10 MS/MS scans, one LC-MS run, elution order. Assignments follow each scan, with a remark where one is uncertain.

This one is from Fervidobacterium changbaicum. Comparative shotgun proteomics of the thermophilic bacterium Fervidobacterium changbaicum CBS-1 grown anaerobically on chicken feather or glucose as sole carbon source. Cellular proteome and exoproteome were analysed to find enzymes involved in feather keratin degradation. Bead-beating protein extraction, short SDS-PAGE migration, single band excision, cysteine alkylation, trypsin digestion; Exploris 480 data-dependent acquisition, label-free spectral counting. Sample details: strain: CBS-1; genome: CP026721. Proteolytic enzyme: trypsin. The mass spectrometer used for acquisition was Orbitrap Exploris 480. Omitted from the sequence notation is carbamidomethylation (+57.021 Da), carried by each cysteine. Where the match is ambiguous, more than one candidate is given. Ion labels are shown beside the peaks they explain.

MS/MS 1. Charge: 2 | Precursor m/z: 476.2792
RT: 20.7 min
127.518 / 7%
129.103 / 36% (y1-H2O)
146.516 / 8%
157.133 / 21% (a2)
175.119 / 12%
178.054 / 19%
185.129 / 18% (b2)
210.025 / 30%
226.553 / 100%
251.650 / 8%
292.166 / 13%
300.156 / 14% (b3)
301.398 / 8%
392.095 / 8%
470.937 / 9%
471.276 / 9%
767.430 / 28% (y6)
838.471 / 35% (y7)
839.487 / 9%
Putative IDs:
1. IADIYKTK - probable
Modifications: none; Error: +0.2 ppm; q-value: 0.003

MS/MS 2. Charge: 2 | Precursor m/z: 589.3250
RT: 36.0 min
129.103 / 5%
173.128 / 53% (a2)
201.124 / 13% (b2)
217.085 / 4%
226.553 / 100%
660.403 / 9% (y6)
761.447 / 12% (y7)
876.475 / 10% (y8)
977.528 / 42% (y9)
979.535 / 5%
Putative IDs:
1. TVTDTSSVIVR - probable
Modifications: none; Error: +0.4 ppm; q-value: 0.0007

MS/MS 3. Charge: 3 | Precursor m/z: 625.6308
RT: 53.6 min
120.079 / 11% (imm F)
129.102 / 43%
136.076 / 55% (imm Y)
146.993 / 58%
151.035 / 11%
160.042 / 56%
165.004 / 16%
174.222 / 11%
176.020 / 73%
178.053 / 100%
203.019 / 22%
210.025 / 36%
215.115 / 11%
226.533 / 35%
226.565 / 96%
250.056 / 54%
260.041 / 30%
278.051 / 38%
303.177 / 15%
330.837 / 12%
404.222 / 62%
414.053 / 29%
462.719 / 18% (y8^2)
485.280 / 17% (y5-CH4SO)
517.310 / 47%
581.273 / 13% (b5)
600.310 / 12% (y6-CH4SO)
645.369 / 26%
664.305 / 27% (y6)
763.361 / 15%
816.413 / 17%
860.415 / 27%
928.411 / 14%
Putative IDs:
1. TGKFM(+15.99)IAADPYDGGLM(+15.99)R - possible

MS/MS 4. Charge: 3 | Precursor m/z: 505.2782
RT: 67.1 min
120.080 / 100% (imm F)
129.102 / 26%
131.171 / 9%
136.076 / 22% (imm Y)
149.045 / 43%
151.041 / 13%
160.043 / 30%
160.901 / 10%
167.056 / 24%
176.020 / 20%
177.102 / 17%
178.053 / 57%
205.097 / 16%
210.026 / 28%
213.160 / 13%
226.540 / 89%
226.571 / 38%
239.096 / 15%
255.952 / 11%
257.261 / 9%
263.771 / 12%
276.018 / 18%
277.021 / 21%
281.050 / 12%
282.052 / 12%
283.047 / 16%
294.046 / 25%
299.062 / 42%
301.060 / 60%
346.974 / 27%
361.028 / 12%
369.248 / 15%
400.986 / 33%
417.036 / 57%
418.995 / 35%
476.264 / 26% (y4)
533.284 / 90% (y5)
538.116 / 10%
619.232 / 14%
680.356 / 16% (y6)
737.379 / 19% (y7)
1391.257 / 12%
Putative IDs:
1. YKLVVSSGFGGMLR - probable
Modifications: none; Error: +0.3 ppm; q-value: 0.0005

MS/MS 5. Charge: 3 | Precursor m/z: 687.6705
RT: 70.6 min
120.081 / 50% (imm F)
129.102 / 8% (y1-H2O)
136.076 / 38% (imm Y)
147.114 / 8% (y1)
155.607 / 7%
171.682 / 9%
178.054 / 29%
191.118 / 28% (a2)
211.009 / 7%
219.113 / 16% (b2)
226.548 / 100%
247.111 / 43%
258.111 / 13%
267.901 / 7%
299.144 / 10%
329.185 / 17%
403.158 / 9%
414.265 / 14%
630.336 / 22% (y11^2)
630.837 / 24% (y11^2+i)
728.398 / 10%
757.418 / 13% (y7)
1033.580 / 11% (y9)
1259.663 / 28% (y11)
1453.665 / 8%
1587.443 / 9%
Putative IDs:
1. FAEQYYPEYISHLSSVK - probable
Modifications: none; Error: +0.3 ppm; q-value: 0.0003

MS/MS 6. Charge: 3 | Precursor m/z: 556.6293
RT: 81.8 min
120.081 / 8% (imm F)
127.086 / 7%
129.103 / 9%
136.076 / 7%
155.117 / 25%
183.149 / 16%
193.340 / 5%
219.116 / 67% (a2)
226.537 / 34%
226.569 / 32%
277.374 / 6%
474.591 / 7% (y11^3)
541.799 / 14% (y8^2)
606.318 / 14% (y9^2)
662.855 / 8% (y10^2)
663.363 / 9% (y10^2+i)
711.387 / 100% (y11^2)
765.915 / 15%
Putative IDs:
1. M(+15.99)VPIEFVFNRFPR - probable
Modifications: oxidation on M1; Error: +0.4 ppm; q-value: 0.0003

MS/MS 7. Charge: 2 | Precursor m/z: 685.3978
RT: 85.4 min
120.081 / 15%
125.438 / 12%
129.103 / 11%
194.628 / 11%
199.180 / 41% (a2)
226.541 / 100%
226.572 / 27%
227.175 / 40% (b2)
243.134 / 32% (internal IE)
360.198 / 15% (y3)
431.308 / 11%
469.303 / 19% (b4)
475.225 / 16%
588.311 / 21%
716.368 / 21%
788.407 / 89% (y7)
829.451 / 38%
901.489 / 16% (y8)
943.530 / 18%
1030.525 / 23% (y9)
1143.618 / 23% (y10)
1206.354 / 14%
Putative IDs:
1. IIIELPMVTNAR - probable
Modifications: none; Error: +0.8 ppm; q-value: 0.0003
Probable co-eluting peptide: ILTATVDNANVLLQIDNAR, 3+, precursor 685.38. Ions: y4 = 475.23, y5 = 588.31, y6 = 716.37, y7 = 829.45

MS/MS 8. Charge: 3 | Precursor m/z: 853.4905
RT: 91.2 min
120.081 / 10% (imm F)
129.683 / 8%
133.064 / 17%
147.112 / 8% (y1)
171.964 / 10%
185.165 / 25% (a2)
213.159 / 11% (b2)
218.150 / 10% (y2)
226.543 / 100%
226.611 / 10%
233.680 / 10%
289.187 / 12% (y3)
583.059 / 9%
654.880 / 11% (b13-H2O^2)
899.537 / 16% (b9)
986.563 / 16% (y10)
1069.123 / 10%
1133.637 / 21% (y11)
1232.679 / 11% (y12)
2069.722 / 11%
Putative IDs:
1. VLSAEGIKTNVTLVFSANQALLAAK - probable
Modifications: none; Error: +0.7 ppm; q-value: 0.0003

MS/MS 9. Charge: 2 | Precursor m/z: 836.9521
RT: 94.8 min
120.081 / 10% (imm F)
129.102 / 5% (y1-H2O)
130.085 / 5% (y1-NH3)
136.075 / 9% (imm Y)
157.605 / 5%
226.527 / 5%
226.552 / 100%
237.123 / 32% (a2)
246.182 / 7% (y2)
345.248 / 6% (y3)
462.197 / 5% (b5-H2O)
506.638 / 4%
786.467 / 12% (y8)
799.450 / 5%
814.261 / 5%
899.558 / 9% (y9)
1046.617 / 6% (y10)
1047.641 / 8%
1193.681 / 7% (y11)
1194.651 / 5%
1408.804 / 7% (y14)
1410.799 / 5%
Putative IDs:
1. TYGGTFFLGVDGIVVK - probable
Modifications: none; Error: +1.5 ppm; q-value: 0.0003

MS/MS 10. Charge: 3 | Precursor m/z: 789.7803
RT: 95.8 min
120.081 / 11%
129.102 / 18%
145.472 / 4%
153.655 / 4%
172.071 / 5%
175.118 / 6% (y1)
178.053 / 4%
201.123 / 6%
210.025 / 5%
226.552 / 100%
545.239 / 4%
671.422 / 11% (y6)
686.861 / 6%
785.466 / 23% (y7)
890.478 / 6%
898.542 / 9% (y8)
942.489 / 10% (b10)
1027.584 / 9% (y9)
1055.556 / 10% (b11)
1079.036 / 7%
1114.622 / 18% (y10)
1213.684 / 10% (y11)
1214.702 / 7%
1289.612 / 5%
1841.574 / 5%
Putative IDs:
1. VAVQLGTTGDLVVSEINGIQVVR - probable
Modifications: none; Error: +0.9 ppm; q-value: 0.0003